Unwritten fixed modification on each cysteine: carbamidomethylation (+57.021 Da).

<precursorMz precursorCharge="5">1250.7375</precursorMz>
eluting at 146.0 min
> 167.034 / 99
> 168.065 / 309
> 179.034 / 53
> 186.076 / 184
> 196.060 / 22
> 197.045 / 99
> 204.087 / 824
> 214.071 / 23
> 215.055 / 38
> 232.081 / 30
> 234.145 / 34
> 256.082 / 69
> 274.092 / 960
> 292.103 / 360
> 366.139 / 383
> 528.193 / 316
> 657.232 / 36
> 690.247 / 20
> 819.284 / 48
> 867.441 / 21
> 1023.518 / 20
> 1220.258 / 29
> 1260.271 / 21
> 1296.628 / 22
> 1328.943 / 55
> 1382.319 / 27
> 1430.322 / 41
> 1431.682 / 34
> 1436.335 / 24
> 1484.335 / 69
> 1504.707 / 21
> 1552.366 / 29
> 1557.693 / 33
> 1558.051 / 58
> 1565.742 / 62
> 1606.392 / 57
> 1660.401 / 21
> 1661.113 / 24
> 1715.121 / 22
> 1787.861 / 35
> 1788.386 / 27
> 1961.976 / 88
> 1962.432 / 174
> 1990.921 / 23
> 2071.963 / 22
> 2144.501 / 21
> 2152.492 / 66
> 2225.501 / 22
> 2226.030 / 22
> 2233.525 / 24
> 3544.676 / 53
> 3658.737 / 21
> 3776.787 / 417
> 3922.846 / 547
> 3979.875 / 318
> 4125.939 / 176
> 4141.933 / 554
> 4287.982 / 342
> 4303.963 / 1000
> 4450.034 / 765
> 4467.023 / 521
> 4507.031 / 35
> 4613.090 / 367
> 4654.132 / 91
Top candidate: not identified
Observed mass: 6248.651 Da

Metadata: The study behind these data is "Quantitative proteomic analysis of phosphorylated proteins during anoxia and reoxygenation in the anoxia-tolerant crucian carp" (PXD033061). Sampled organism(s): Carassius carassius. Sample conditions: material: brain; extract: phosphopeptides (TiO2 enrichment). Cleavage enzyme: trypsin. Acquired on Q Exactive.